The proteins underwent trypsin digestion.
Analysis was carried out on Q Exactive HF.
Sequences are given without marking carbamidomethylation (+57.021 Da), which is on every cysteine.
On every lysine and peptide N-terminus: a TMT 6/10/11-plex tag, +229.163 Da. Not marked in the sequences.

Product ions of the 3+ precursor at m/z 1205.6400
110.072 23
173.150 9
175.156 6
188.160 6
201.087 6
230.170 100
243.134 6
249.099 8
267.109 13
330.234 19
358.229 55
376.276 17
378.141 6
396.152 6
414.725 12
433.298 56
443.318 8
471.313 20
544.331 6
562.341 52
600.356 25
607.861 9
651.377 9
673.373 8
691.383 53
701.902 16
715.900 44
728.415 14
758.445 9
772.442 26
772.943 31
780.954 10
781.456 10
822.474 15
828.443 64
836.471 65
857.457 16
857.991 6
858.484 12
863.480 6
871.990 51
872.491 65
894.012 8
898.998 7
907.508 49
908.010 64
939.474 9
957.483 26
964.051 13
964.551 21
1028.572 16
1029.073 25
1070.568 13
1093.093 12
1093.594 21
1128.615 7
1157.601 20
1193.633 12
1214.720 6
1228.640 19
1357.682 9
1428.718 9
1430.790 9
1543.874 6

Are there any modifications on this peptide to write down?
None.

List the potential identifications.
1) QIDQEKSELQASLEEAEASLEHEEGK (highly likely, 90%)

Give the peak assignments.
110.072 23 Imm-H
173.150 9 ?
175.156 6 ?
188.160 6 ?
201.087 6 ?
230.170 100 intact tag
243.134 6 ?
249.099 8 ?
267.109 13 ?
330.234 19 a1
358.229 55 b1
376.276 17 y1
378.141 6 EHE-H2O internal
396.152 6 EHE internal
414.725 12 y5^2
433.298 56 y2
443.318 8 a2
471.313 20 b2
544.331 6 y3-H2O
562.341 52 y3
600.356 25 ?
607.861 9 ?
651.377 9 ?
673.373 8 y4-H2O
691.383 53 y4
701.902 16 ?
715.900 44 ?
728.415 14 ?
758.445 9 ?
772.442 26 ?
772.943 31 ?
780.954 10 ?
781.456 10 ?
822.474 15 ?
828.443 64 y5
836.471 65 ?
857.457 16 ?
857.991 6 ?
858.484 12 ?
863.480 6 ?
871.990 51 ?
872.491 65 ?
894.012 8 ?
898.998 7 ?
907.508 49 ?
908.010 64 ?
939.474 9 y6-H2O
957.483 26 y6
964.051 13 ?
964.551 21 ?
1028.572 16 ?
1029.073 25 ?
1070.568 13 y7
1093.093 12 ?
1093.594 21 ?
1128.615 7 ?
1157.601 20 y8
1193.633 12 ?
1214.720 6 ?
1228.640 19 y9
1357.682 9 y10
1428.718 9 y11
1430.790 9 ?
1543.874 6 ?

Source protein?
Myosin-4 (Myh4, Q5SX39), residues 1536 to 1561.

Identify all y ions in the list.
y1, y2, y3, y4, y5, y6, y7, y8, y9, y10 and y11.

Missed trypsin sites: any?
1, C-terminal to K6.